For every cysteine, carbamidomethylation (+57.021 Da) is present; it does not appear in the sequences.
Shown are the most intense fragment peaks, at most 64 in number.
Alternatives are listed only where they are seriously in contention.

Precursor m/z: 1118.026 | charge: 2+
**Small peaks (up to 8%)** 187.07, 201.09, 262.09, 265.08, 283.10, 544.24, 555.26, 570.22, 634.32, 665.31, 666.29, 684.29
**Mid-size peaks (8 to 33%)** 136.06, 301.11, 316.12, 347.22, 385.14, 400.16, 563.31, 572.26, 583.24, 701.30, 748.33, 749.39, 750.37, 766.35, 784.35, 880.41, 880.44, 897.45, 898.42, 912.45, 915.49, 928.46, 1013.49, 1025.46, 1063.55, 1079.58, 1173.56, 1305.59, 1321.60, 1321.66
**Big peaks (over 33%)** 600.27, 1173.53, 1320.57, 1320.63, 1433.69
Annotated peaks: 347.22 is y3 +LSK | 563.31 is y5 +DT | 912.45 is y8 +YDA | 1013.49 is y9 +T | 1173.53 is y10 +C | 1320.57 is y11 +F | 1433.69 is y12 +I | 187.07 is b2 +DA | 316.12 is b3 +E | 600.27 is b6 +GNI | 701.30 is b7 +T | 583.24 is b6-17 | 684.29 is b7-17 | 784.35 is b8-18 | 897.45 is b9-18 | 898.42 is b9-17 | 1305.59 is b12-18
ID: DAEGNITTIFCTYDADTLSK
Conf.: 90%
Matched intensity: 50% | Bonds covered: 11 of 19 | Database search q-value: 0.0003 | Protein match: Glutamine--tRNA ligase (glnS, Q8X9H8) | Organism: Escherichia coli | Precursor neutral mass: 2234.037 Da | Residues the ladder does not order: D1-A2, G4-I6, Y13-A15, D16-T17, L18-K20

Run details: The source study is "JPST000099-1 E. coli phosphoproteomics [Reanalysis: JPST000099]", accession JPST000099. Sampled organism(s): Escherichia coli. Conditions of this sample: extract: phosphopeptide enrichment. The protease here was trypsin. For these measurements the instrument was TripleTOF 5600.